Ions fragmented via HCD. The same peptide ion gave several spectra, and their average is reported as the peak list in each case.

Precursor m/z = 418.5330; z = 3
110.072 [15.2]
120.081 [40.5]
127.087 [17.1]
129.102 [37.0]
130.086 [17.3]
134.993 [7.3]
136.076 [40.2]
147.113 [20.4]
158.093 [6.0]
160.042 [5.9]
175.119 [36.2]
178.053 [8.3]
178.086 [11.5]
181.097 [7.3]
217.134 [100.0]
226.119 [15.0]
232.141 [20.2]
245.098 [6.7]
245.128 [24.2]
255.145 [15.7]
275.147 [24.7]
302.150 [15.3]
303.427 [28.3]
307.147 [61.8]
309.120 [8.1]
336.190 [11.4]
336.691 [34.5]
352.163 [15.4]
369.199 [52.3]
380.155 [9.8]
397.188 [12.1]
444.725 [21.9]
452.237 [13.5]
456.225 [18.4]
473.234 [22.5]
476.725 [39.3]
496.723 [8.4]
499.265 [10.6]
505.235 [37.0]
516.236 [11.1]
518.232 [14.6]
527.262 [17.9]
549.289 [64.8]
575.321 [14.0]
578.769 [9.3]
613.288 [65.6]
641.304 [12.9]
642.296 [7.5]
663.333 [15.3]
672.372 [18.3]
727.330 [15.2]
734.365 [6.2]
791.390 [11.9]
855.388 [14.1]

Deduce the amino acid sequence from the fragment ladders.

The precursor appears at m/z 418.5330 with charge 3+; its neutral mass is 1252.577 Da.

y series (read from the C-terminus; start 19.018, water plus a proton):
y1 175.119: +156.101 = R
y2 232.141: +57.022 = G
y3 369.199: +137.058 = H
y4 516.236: +147.037 = M(+15.99)
y5 613.288: +97.052 = P
y6 727.330: +114.042 = N
y? 855.388: +128.058 = a mass that would fit Q, or A + G
Whole peptide (MH+) minus the last y ion: 398.20 = an unresolved gap

b series read N-terminus first; origin at a proton (1.007):
b2 245.128: +244.121 = a mass that would fit F + P, or L/I + M
b3 302.150: +57.022 = G
b5 456.225: +154.075 = a mass that would fit G + P
b6 527.262: +71.037 = A
b7 641.304: +114.042 = N

Joining the ladders at b 302.150 and y 855.388: 97.05 = P
Joining the ladders at b 456.225 and y 855.388: 57.02 = G

Partial sequence: {244.121}GPGANPM(ox)HGR.

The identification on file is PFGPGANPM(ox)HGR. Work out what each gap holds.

- PF: calculated 244.121, observed 244.121
Total: 1252.577 Da calculated, 1252.577 Da from the precursor.

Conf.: secure
Explained peaks:
immonium H: 110.072
immonium F: 120.081
y(1)-NH3: 158.093
y(1): 175.119
a(2): 217.134
PGA internal: 226.119
y(2): 232.141
PM(ox) internal: 245.098
b(2): 245.128
y(5)-CH4SO^2: 275.147
b(3): 302.150
y(5)^2: 307.147
y(3): 369.199
y(9)-CH4SO^2: 444.725
y(4)-CH4SO: 452.237
b(5): 456.225
y(10)-CH4SO^2: 473.234
y(9)^2: 476.725
y(10)-NH3^2: 496.723
a(6): 499.265
y(10)^2: 505.235
y(4): 516.236
b(6): 527.262
y(5)-CH4SO: 549.289
y(11)^2: 578.769
y(5): 613.288
b(7): 641.304
b(7) M+1: 642.296
y(6)-CH4SO: 663.333
y(6): 727.330
y(7)-CH4SO: 734.365
y(8)-CH4SO: 791.390
y(8): 855.388